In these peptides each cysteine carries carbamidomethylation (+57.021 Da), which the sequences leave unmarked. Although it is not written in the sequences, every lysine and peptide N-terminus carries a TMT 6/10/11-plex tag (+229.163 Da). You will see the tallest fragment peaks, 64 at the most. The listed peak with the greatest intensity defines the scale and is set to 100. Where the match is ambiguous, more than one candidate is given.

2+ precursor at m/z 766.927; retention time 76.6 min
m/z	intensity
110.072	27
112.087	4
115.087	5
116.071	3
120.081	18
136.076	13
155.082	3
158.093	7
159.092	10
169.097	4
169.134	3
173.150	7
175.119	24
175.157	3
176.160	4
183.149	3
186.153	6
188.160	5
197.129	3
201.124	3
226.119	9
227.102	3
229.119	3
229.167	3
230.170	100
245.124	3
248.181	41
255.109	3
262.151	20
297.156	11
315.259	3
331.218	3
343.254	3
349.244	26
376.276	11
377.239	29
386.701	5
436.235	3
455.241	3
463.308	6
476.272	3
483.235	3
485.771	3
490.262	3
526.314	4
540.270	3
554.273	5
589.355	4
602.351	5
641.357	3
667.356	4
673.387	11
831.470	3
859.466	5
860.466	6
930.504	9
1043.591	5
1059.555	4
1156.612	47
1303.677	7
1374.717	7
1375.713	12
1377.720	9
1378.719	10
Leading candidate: FPQAWALVESR
Estimated probability: 99%
Competing matches: none
PTMs: only the fixed ones | Formula: C69[13C]4H110N17[15N]O18
Explained peaks: {"imm(R-NH3)": 112.087, "imm(F)": 120.081, "y1-NH3": 158.093, "imm(W)": 159.092, "y1": 175.119, "intact tag": 230.170, "y2-NH3": 245.124, "y2": 262.151, "int(PQA)": 297.156, "a1": 349.244, "b1": 377.239, "int(PQAW)": 483.235, "y4": 490.262, "int(PQAWA)": 554.273, "b3": 602.351, "int(PQAWAL)": 667.356, "b4": 673.387, "a5": 831.470, "b5": 859.466, "y7": 860.466, "b6": 930.504, "b7": 1043.591, "y9": 1059.555, "y10": 1156.612}

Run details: Organism(s): Synechococcus elongatus PCC 7942 = FACHB-805. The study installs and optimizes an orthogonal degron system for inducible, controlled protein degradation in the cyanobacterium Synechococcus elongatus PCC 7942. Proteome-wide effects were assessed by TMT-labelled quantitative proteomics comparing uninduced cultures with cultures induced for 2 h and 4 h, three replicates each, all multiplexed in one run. The sample: strain: PCC 7942; method: TMT labelling, nanoLC-MS/MS Q Exactive HF-X, HCD DDA; mixed conditions: uninduced, 2 h induced, 4 h induced degron system (3 replicates each). Enzyme: trypsin.